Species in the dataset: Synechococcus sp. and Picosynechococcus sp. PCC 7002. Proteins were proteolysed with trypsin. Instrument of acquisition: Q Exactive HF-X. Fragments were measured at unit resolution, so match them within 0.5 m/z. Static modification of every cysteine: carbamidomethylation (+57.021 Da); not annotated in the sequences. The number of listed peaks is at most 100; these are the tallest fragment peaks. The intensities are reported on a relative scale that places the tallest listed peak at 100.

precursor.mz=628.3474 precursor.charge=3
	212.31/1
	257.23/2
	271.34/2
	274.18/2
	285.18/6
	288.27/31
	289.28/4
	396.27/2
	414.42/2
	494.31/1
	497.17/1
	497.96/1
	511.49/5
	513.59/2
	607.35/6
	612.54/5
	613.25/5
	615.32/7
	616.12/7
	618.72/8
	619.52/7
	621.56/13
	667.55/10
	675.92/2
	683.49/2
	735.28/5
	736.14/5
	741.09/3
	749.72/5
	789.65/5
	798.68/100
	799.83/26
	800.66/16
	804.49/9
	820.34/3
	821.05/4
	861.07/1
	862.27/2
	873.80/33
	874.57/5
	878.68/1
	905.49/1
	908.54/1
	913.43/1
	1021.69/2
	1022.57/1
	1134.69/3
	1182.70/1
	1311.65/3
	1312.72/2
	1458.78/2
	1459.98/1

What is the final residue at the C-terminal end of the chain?
R, that is, arginine.

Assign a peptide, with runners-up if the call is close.
HFELRPAGIIQAFDLR
Confidence: 99%

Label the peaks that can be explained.
257.23 (a2), 285.18 (b2), 288.27 (y2), 396.27 (b3-H2O), 511.49 (b9(2+)), 621.56 (y5), 667.55 (b12(2+)), 683.49 (b5), 741.09 (b13(2+)), 749.72 (y6), 789.65 (b14-H2O(2+)), 798.68 (b14(2+)), 873.80 (y15(2+)), 908.54 (b8), 1021.69 (b9), 1022.57 (b9 M+1), 1134.69 (b10)

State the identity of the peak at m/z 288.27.
m/z 288.27 represents y2, namely the last 2 residues (LR), charge 1+.

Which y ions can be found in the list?
y2, y5, y6 and y15.

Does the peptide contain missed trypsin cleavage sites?
None.